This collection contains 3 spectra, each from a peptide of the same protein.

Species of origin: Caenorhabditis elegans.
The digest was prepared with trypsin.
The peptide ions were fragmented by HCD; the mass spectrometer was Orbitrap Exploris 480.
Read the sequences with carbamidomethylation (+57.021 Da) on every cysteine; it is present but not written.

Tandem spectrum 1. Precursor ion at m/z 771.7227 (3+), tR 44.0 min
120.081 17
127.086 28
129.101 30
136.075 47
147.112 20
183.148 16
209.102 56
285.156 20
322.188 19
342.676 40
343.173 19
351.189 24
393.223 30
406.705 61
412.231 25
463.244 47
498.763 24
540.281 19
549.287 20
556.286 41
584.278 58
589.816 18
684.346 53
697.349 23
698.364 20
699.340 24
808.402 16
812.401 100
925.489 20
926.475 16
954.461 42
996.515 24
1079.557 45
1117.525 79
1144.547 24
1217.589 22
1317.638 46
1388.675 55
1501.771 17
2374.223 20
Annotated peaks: y1+ +K at 147.112, y3+ +HQ at 412.231, y5+ +GD at 584.278, y8+ +EQL at 954.461, y9+ +Y at 1117.525, y11+ +TV at 1317.638, y12+ +A at 1388.675, y13+ +I at 1501.771, b2+ +HA at 209.102, b3+ +I at 322.188, b4+ +A at 393.223, b5+ +Y at 556.286, b6+ +Q at 684.346, b6++ at 342.676, b7+ +Q at 812.401, b7++ at 406.705, b8+ +I at 925.489, b8++ at 463.244, b9+ +A at 996.515, b9++ at 498.763, b10++ +T at 549.287, y1-H2O+ at 129.101, y7-NH3+ at 808.402, b10-H2O+ at 1079.557, b10-H2O++ at 540.281, b11-H2O++ at 589.816, Imm-Y at 136.075
Interpretation: HAIAYQQIATVYEQLGDHQK [near certain]

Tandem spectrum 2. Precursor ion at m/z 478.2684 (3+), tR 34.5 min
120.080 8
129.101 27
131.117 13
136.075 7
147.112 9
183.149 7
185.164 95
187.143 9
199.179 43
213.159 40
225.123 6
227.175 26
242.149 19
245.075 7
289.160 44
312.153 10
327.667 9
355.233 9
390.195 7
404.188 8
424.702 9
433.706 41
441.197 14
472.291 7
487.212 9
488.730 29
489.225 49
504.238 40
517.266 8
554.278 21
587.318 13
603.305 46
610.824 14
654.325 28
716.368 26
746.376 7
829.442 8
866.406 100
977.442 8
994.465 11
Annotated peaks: y2+ +NR at 289.160, y3+ +D at 404.188, y4+ +I at 517.266, y5+ +H at 654.325, y5++ at 327.667, y7+ +PD at 866.406, y7++ at 433.706, y8+ +Q at 994.465, y9++ +L at 554.278, y10++ +I at 610.824, b2+ +VL at 213.159, y7-H2O++ at 424.702, y8-NH3+ at 977.442, y8-H2O++ at 488.730, y8-NH3++ at 489.225, a2+ at 185.164, int(LI-CO) at 199.179, int(LI) at 227.175, int(LQ) at 242.149, int(ILQ) at 355.233
Interpretation: VLILQPDHIDNR [near certain]

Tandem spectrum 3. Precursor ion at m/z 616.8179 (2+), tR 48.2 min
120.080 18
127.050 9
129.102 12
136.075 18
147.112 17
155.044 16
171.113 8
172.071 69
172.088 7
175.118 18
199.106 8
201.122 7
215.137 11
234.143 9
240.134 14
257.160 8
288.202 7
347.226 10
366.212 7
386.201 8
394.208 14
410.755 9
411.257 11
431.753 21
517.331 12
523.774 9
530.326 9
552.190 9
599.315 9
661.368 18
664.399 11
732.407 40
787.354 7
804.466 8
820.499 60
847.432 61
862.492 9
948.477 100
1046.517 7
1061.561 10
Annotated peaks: y1+ +R at 175.118, y2+ +L at 288.202, y4+ +EI at 530.326, y5+ +M at 661.368, y6+ +A at 732.407, y7+ +D at 847.432, y8+ +T at 948.477, y9+ +I at 1061.561, b2+ +GN at 172.071, b4+ +IT at 386.201, b2-NH3+ at 155.044, a3+ at 257.160, int(IT) at 215.137
Interpretation: GNITDAMEILR [near certain]

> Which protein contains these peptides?
TPR_REGION domain-containing protein (tftc-3, Q95PV7).

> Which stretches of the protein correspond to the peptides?
GNITDAMEILR (266-276), HAIAYQQIATVYEQLGDHQK (285-304), VLILQPDHIDNR (611-622).

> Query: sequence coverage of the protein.
43 out of 1037 residues (4%).